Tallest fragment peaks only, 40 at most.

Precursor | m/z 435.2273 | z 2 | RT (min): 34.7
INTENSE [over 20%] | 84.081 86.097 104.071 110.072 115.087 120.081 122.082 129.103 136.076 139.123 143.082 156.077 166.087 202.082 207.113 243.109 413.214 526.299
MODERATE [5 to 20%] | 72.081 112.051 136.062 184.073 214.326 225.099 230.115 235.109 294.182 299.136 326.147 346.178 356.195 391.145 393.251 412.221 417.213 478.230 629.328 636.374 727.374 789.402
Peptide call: AASNIGISH (near certain)
Chemical formula: C36H60N12O13
Calculated mass: 868.4403 Da
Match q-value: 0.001
Protein: Histone acetyltransferase KAT6B (KAT6B, Q8WYB5)
Protein positions: 1901-1909
Species: Homo sapiens
Neutral mass: 868.440 Da
Order not shown by the fragments: none
Assignments: L/I immonium 86.097, H immonium 110.072, a2 115.087, b2 143.082, y1 156.077, int. SN-H2O 184.073, int. SN 202.082, y4++ 207.113, y2-H2O 225.099, b3 230.115, y2 243.109, b4-H2O 326.147, y3 356.195, y4 413.214, y5 526.299, y7 727.374

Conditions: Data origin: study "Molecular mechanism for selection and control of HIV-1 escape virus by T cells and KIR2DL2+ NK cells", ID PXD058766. The study covers Homo sapiens and Human immunodeficiency virus 1. No enzymatic digestion preceded the measurement of these peptides. The experiment used Q Exactive HF as its mass spectrometer.